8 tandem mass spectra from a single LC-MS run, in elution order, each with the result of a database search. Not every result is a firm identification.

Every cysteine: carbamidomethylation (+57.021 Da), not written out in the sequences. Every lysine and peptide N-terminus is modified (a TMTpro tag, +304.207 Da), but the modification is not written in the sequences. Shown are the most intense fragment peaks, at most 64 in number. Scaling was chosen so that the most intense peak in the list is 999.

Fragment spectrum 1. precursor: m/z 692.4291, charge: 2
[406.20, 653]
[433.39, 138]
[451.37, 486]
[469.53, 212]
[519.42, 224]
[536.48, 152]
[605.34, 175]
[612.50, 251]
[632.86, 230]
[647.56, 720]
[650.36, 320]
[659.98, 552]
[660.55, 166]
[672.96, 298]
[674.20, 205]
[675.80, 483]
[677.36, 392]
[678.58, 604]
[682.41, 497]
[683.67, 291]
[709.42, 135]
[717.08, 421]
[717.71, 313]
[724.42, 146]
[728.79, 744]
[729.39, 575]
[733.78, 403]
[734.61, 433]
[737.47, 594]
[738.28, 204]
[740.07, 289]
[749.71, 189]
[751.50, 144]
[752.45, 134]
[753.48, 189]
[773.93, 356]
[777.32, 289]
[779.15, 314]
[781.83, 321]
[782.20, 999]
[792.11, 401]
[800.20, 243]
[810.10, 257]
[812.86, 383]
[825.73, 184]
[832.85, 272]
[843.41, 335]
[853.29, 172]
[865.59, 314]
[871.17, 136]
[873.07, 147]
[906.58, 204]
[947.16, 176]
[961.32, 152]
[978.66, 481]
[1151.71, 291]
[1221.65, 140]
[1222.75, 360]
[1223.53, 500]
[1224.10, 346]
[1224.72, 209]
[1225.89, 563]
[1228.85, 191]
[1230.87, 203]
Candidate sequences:
1. TIMSPVK - 95%
Modifications: only the fixed ones; Elemental formula: C50[13C]14H112N10[15N]4O16S; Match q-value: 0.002; Precursor neutral mass: 1382.844 Da; Termini: one end was not made by the enzyme
Identified fragments: b1 at 406.20, y1-H2O or y5^2+ at 433.39, y1 at 451.37, b2 at 519.42, y3 at 647.56, b3 at 650.36, prec-H2O^2+ at 683.67, y4 at 734.61, b4 at 737.47, b4 iso1 at 738.28, y5 at 865.59, y6 at 978.66

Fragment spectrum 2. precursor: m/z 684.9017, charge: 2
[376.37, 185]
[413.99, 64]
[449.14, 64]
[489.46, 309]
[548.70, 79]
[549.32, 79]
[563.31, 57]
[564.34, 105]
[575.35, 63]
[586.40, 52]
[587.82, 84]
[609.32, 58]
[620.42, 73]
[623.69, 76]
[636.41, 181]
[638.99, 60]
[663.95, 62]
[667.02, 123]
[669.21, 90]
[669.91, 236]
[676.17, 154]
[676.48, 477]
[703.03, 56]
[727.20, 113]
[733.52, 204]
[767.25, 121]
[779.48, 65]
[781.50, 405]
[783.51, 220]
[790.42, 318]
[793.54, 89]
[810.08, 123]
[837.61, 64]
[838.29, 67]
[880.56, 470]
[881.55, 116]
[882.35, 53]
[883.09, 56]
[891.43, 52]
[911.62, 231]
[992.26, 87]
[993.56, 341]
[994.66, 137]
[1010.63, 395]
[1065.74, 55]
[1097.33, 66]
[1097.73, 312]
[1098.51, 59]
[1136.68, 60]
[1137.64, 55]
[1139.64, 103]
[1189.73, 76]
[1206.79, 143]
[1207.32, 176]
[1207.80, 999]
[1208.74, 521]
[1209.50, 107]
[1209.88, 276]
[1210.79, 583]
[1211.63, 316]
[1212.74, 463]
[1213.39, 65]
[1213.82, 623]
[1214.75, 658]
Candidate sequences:
1. AIFFQVSPR - 99%
Modifications: only the fixed ones; Elemental formula: C59[13C]7H102N14[15N]2O15; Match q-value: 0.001; Precursor neutral mass: 1367.789 Da; Termini: one end was not made by the enzyme
Identified fragments: b1 at 376.37, b2 at 489.46, y5 at 586.40, b3 at 636.41, prec-H2O^2+ at 676.17, y6 at 733.52, b4 at 783.51, y7 at 880.56, y7 iso1 at 881.55, b5 at 911.62, y8 at 993.56, y8 iso1 at 994.66, b6 at 1010.63, b7 at 1097.73

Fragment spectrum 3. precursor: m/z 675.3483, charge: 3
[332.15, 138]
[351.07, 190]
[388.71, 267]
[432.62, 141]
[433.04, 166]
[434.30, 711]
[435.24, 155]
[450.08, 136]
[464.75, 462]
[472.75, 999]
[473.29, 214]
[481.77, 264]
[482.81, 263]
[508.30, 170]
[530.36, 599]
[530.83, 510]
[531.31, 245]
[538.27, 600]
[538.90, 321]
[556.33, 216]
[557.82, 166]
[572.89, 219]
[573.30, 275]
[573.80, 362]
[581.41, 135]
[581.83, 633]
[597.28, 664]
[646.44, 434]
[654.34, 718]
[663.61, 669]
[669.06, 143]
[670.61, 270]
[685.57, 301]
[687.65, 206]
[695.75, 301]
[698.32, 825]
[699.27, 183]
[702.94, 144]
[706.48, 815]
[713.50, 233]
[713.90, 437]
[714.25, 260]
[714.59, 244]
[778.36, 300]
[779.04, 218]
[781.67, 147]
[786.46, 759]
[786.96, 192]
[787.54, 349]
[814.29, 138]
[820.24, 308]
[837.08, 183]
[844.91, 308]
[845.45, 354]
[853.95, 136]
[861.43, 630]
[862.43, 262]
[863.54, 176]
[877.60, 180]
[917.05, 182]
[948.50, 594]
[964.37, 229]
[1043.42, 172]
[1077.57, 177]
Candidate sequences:
1. M[Oxidation]GPGLSVLSYTYVCR selected as M+1 - 99%
Modifications: oxidation on M1; Elemental formula: C83[13C]7H144N20[15N]2O26S2; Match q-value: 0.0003; Precursor neutral mass: 2023.023 Da (M+1 peak)
Identified fragments: y3 at 434.30, y3 iso1 at 435.24, b7^2+ at 481.77, b8^2+ at 538.27, b9^2+ at 581.83, y4 at 597.28, b10^2+ at 663.61, prec-H2O^3+ at 669.06, y5 at 698.32, y5 iso1 at 699.27, b11^2+ at 713.90, y14^2+ at 786.46, b13^2+ at 844.91, y6 at 861.43, y6 iso1 at 862.43, y7 at 948.50

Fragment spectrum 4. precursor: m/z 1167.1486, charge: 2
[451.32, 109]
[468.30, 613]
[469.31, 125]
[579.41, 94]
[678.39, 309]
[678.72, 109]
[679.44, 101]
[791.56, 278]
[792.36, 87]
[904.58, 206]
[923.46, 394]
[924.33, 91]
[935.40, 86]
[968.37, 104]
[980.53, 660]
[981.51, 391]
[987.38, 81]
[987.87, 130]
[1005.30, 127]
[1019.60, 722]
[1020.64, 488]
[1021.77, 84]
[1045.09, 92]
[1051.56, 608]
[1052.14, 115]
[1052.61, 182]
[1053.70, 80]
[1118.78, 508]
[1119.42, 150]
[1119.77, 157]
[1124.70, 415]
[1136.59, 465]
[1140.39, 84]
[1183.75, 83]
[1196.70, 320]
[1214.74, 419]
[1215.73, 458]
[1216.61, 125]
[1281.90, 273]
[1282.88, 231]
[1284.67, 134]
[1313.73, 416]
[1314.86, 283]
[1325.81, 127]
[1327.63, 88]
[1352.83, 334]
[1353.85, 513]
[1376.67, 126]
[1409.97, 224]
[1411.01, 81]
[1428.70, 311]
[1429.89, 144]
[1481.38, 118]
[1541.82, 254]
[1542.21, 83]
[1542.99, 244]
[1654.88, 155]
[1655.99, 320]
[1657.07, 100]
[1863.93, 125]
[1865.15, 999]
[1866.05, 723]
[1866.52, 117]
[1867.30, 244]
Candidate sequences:
1. YPLLLDVYAGPCSQK selected as M+1 - 99%
Modifications: only the fixed ones; Elemental formula: C95[13C]14H172N20[15N]4O29S; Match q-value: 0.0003; Precursor neutral mass: 2332.283 Da (M+1 peak)
Identified fragments: y1 at 451.32, b1 at 468.30, b1 iso1 at 469.31, y2 at 579.41, b3 at 678.39, b4 at 791.56, b5 at 904.58, y5 at 923.46, y5 iso1 at 924.33, y6 at 980.53, y6 iso1 at 981.51, b6 at 1019.60, b6 iso1 at 1020.64, y7 at 1051.56, b7 at 1118.78, y8 at 1214.74, b8 at 1281.90, b8 iso1 at 1282.88, y9 at 1313.73, y9 iso1 at 1314.86, b9 at 1352.83, b10 at 1409.97, b10 iso1 at 1411.01, y10 at 1428.70, y10 iso1 at 1429.89, y11 at 1541.82, y12 at 1654.88, b14-H2O at 1863.93, y14 at 1865.15, y14 iso1 at 1866.05

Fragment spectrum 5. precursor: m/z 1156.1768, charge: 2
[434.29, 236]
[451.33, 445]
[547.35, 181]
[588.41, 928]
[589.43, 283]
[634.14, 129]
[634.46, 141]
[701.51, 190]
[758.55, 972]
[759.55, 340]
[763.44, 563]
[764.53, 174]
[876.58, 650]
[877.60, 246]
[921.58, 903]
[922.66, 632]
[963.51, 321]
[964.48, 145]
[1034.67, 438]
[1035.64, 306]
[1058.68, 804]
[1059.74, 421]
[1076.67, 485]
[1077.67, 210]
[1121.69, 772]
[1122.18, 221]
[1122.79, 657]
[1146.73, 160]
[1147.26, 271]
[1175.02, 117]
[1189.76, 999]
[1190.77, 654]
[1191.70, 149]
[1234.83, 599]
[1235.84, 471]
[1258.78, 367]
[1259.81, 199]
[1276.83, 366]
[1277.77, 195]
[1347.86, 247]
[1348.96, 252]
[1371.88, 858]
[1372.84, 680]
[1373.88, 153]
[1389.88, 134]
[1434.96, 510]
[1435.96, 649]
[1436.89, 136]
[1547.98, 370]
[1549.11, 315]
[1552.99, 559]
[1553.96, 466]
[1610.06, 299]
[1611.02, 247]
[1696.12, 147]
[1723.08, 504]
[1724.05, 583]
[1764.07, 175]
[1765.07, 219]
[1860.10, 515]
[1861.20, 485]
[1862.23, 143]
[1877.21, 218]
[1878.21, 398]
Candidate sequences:
1. ELSELSLLSLYGIHK selected as M+1 - 99%
Modifications: only the fixed ones; Elemental formula: C94[13C]14H178N20[15N]4O30; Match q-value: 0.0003; Precursor neutral mass: 2310.339 Da (M+1 peak)
Identified fragments: b1 at 434.29, y1 at 451.33, b2 at 547.35, y2 at 588.41, y2 iso1 at 589.43, b3 at 634.46, y3 at 701.51, y4 at 758.55, y4 iso1 at 759.55, b4 at 763.44, b4 iso1 at 764.53, b5 at 876.58, b5 iso1 at 877.60, y5 at 921.58, y5 iso1 at 922.66, b6 at 963.51, b6 iso1 at 964.48, y6 at 1034.67, y6 iso1 at 1035.64, b7-H2O at 1058.68, b7-H2O iso1 at 1059.74, b7 at 1076.67, b7 iso1 at 1077.67, y7 at 1121.69, prec-H2O^2+ at 1146.73, b8 at 1189.76, b8 iso1 at 1190.77, y8 at 1234.83, y8 iso1 at 1235.84, b9-H2O at 1258.78, b9-H2O iso1 at 1259.81, b9 at 1276.83, b9 iso1 at 1277.77, y9 at 1347.86, y9 iso1 at 1348.96, b10-H2O at 1371.88, b10-H2O iso1 at 1372.84, b10 at 1389.88, y10 at 1434.96, y11 at 1547.98, y11 iso1 at 1549.11, b11 at 1552.99, b11 iso1 at 1553.96, b12 at 1610.06, b12 iso1 at 1611.02, b13 at 1723.08, b13 iso1 at 1724.05, y13 at 1764.07, y13 iso1 at 1765.07, b14 at 1860.10, b14 iso1 at 1861.20, y14 at 1877.21

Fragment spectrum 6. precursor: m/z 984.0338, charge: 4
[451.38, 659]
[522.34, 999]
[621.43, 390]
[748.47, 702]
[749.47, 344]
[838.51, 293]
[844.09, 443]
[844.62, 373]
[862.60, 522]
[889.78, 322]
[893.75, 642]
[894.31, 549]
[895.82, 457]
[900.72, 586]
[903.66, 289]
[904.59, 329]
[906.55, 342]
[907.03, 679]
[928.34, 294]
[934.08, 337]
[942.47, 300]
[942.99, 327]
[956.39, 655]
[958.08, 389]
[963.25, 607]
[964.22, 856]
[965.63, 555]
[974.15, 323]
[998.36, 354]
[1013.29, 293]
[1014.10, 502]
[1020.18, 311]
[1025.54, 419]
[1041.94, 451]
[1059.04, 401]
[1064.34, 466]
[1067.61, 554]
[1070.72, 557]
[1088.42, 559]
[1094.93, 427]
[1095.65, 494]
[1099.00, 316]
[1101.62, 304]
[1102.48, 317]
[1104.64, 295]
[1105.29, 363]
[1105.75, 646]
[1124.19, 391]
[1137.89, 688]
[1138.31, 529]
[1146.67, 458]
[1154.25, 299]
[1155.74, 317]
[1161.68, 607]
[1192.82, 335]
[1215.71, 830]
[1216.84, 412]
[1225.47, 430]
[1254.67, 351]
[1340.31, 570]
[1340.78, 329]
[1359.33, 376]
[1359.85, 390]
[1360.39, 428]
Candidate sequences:
1. TLYLADSFPTN[Deamidated]FGDSAGALKQINDYVAK - 70%
Precursor neutral mass: 3932.106 Da
Identified fragments: y1 at 451.38, y2 at 522.34, y3 at 621.43, a5 or b12^2+ at 838.51, y6 at 1013.29, b18^2+ at 1067.61, y15^2+ at 1101.62, b19^2+ at 1124.19, b8 at 1215.71, b8 iso1 at 1216.84, y8 at 1254.67, b20^2+ at 1340.31, y20^2+ at 1359.85

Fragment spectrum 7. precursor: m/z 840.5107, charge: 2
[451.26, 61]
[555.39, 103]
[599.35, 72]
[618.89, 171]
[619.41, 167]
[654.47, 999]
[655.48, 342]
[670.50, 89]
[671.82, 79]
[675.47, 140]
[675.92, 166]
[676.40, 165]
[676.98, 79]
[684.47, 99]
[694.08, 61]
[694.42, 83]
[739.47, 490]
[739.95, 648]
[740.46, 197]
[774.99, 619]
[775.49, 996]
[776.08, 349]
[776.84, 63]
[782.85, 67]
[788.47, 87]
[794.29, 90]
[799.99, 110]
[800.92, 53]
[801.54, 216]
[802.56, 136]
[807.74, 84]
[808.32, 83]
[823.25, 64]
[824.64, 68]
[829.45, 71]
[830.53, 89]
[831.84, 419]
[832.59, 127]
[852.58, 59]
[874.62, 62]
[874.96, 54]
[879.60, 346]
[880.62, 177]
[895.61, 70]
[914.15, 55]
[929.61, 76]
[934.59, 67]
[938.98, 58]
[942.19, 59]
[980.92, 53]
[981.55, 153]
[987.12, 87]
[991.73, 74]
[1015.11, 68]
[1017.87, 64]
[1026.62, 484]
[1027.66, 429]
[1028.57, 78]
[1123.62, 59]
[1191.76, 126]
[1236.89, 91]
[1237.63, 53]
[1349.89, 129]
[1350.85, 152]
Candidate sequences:
1. HLVPGAPFLLQAL - 99%
Modifications: only the fixed ones; Elemental formula: C75[13C]7H131N17[15N]2O18; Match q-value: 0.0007; Precursor neutral mass: 1679.007 Da; Termini: one end was not made by the enzyme
Identified fragments: b2 at 555.39, b9^2+ at 618.89, b3 at 654.47, b3 iso1 at 655.48, b10^2+ at 675.47, b11^2+ at 739.95, b12^2+ at 774.99, y7 at 801.54, y7 iso1 at 802.56, prec-H2O^2+ at 831.84, b6 at 879.60, b6 iso1 at 880.62, y9 at 929.61, y10 at 1026.62, b8 at 1123.62, b9 at 1236.89, b10 at 1349.89

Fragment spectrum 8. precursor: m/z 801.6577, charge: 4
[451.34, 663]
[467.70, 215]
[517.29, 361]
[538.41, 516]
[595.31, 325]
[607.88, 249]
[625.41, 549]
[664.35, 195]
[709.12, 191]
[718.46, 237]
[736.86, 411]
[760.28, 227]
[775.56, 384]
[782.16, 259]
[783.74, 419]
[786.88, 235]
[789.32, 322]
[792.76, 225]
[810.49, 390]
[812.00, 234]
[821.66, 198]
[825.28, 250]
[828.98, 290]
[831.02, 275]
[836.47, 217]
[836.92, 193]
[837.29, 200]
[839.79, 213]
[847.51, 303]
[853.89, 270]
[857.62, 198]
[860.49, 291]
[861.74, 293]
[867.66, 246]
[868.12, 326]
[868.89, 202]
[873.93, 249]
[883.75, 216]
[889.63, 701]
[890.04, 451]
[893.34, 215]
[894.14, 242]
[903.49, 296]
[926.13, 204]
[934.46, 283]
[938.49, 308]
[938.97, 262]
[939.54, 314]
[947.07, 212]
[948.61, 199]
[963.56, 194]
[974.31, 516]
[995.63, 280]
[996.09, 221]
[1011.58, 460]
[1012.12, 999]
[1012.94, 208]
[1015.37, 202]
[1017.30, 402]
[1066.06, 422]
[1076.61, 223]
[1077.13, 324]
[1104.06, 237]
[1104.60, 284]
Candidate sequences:
1. MTAADGTVYIAQQMHFHWGGASSK selected as M+1 - 90%
Modifications: only the fixed ones; Elemental formula: C130[13C]14H218N34[15N]4O40S2; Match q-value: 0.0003; Precursor neutral mass: 3202.602 Da (M+1 peak)
Identified fragments: y1 at 451.34, y2 at 538.41, y3 at 625.41, y6 at 810.49, b7-H2O at 934.46, y14^2+ at 938.49, y16^2+ at 1076.61, b17^2+ at 1104.06

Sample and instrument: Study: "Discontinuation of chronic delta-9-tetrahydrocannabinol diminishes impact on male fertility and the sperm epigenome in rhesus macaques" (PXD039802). The origin of the sample is Macaca mulatta. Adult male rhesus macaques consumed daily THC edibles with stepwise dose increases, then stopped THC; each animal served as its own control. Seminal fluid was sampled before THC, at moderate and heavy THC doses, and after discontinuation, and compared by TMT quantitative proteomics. Sample details: run type: fraction series; material: seminal fluid; mixed conditions: pre-THC, moderate THC, heavy THC and post-discontinuation samples plus pooled reference. The proteins had been digested by trypsin. For these measurements the instrument was Orbitrap Fusion. Fragment m/z values are accurate only to about 0.5.